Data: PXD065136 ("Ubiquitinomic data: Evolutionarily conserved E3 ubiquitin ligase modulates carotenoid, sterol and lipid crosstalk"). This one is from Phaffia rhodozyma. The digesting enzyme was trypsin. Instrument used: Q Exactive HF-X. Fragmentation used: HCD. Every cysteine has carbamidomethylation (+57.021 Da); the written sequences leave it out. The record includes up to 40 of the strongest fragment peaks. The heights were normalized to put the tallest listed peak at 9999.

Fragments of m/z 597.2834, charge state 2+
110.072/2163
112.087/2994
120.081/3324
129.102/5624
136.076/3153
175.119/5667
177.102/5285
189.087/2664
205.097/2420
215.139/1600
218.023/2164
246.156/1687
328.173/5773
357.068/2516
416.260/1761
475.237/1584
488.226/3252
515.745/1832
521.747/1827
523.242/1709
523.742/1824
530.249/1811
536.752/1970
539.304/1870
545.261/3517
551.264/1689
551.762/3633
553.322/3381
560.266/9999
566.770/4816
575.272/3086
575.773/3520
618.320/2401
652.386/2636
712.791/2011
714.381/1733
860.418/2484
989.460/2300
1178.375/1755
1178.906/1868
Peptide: GFENQSDLQR [0.98]
Mods: none
Monoisotopic mass: 1192.5473 Da
Error: +4.2 ppm
Bonds covered: 5 of 9
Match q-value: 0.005
Neutral mass: 1192.552 Da
Stretches of unproven order: G1-F2, N4-Q5, S6-D7, L8-Q9
Fragment annotation: 175.119 y1 | 177.102 a2 | 120.081 immonium F | 112.087 immonium R-NH3 | 860.418 y7 | 205.097 b2 | 618.320 y5 | 989.460 y8 | 416.260 y3